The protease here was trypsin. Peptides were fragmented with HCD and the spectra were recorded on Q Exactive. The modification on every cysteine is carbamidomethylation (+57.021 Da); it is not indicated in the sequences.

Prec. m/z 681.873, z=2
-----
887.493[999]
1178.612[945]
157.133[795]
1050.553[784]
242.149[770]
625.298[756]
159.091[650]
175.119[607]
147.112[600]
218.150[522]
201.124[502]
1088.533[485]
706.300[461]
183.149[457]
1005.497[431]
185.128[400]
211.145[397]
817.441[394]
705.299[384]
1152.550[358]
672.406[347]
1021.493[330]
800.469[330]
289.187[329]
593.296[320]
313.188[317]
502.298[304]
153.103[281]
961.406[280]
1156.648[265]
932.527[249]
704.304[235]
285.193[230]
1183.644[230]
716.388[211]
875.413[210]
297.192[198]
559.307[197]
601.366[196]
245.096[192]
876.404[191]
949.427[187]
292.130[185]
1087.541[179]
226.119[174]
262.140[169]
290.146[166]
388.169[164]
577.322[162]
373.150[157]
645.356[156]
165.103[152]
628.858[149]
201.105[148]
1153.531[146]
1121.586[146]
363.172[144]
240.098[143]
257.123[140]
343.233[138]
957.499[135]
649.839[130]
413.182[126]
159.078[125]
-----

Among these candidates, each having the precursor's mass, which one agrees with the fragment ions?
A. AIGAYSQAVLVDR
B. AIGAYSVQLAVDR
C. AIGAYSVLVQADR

A fits best.

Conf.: near certain
Explained peaks:
mz,ion
157.13,a2
175.12,y1
185.13,b2
242.15,b3
285.19,a4
290.15,y2
292.13,GAY internal
313.19,b4
502.30,y4
601.37,y5
672.41,y6
800.47,y7
887.49,y8
957.50,b10-NH3
1050.55,y9
1121.59,y10
1178.61,y11